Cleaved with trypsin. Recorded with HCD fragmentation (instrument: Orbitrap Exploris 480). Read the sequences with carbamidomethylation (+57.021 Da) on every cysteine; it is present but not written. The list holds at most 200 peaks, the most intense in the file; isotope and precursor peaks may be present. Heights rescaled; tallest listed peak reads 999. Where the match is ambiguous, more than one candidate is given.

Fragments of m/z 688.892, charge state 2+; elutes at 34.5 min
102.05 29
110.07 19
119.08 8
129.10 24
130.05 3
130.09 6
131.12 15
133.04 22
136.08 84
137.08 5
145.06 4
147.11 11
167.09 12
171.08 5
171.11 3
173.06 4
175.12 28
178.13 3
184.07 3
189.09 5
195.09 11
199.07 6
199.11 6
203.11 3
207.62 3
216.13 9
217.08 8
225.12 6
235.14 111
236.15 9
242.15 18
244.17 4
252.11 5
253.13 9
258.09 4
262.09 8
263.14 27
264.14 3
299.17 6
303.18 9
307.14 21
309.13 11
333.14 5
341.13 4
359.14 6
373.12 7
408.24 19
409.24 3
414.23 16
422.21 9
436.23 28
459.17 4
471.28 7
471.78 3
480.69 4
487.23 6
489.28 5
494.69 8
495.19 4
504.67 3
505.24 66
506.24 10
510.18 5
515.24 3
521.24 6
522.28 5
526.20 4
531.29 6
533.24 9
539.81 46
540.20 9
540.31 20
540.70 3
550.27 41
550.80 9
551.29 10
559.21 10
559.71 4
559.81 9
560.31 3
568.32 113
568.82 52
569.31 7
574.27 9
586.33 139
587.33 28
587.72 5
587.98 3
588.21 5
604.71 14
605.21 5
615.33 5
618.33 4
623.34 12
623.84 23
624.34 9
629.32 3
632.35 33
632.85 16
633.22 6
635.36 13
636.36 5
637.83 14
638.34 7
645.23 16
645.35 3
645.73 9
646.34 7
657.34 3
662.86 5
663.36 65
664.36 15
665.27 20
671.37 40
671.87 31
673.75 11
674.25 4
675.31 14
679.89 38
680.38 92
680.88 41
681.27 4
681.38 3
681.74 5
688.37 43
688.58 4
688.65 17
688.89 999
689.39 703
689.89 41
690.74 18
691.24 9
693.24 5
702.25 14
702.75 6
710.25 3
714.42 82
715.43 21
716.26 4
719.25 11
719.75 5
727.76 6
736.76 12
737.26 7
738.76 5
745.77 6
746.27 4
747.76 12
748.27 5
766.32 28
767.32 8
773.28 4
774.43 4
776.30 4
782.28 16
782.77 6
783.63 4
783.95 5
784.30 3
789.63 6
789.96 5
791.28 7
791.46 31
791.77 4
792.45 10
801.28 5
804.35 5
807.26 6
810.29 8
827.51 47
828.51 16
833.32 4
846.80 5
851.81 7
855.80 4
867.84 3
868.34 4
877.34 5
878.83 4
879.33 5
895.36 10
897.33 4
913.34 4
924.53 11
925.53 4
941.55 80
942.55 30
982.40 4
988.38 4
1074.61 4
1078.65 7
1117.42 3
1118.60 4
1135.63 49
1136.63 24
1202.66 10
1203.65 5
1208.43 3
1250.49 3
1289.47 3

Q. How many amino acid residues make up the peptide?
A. Number of residues: 12.

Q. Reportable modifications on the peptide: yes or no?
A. No, none to report.

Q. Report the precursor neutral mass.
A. 1375.769 Da [(m/z − 1.00728) × 2].

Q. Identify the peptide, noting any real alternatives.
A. LQGHNIKPSVQR [high, 99%]

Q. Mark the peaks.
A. 110.07 H immonium, 167.09 GH-CO internal, 175.12 y1, 195.09 GH internal, 225.12 b2-NH3, 242.15 b2, 252.11 HN internal, 299.17 b3, 303.18 y2, 309.13 GHN internal, 422.21 GHNI internal, 436.23 b4, 471.28 y8 2+, 471.78 y8 2+ M+1, 489.28 y4, 522.28 a5, 531.29 y9-NH3 2+, 533.24 b5-NH3, 539.81 y9 2+, 540.31 y9 2+ M+1, 550.27 b5, 559.81 y10-NH3 2+, 560.31 y10-NH3 2+ M+1, 568.32 y10 2+, 568.82 y10 2+ M+1, 586.33 y5, 587.33 y5 M+1, 623.34 y11-H2O 2+, 623.84 y11-NH3 2+, 624.34 y11-NH3 2+ M+1, 632.35 y11 2+, 632.85 y11 2+ M+1, 635.36 a6, 636.36 a6 M+1, 645.35 b6-H2O, 663.36 b6, 664.36 b6 M+1, 679.89 p-H2O 2+, 680.38 p-NH3 2+, 680.88 p-NH3 2+ M+1, 681.38 p-NH3 2+ M+2, 688.89 p 2+, 689.39 p 2+ M+1, 689.89 p 2+ M+2, 714.42 y6, 715.43 y6 M+1, 774.43 b7-NH3, 791.46 b7, 792.45 b7 M+1, 827.51 y7, 828.51 y7 M+1, 924.53 y8-NH3, 925.53 y8-NH3 M+1, 941.55 y8, 942.55 y8 M+1, 1074.61 b10, 1118.60 y10-NH3, 1135.63 y10, 1136.63 y10 M+1, 1202.66 b11